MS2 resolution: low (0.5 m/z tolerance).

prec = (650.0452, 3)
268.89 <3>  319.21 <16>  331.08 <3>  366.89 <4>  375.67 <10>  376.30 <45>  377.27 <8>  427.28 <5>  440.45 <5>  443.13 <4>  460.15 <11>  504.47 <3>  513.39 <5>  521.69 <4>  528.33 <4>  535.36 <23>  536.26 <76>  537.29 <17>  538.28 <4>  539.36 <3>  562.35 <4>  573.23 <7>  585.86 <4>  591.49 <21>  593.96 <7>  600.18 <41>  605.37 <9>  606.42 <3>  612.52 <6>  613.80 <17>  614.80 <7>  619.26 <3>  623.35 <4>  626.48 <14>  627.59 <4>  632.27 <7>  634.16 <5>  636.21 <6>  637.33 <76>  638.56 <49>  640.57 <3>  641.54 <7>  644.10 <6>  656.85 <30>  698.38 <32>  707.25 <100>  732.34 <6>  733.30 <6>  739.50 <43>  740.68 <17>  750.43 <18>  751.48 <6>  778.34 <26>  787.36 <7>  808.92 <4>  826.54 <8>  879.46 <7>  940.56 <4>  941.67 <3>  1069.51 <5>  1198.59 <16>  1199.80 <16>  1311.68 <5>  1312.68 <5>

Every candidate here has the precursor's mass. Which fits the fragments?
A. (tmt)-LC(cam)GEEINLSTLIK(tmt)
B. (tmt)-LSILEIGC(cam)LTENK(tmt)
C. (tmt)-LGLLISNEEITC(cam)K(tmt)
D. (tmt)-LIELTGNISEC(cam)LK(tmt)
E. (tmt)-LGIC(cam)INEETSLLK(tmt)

Answer: C

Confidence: secure
Peak annotations: 319.21 is y3++, 375.67 is y4++, 376.30 is y1, 377.27 is y1 iso1, 513.39 is b3, 535.36 is b8++, 536.26 is y2, 537.29 is y2 iso1, 600.18 is b9++, 605.37 is y8++, 619.26 is y3-H2O, 626.48 is b4, 627.59 is b4 iso1, 637.33 is y3, 656.85 is b10++, 698.38 is b11-H2O++, 707.25 is b11++, 732.34 is y4-H2O, 739.50 is b5, 740.68 is b5 iso1, 750.43 is y4, 751.48 is y4 iso1, 826.54 is b6, 879.46 is y5, 940.56 is b7, 941.67 is b7 iso1, 1069.51 is b8, 1198.59 is b9, 1311.68 is b10, 1312.68 is b10 iso1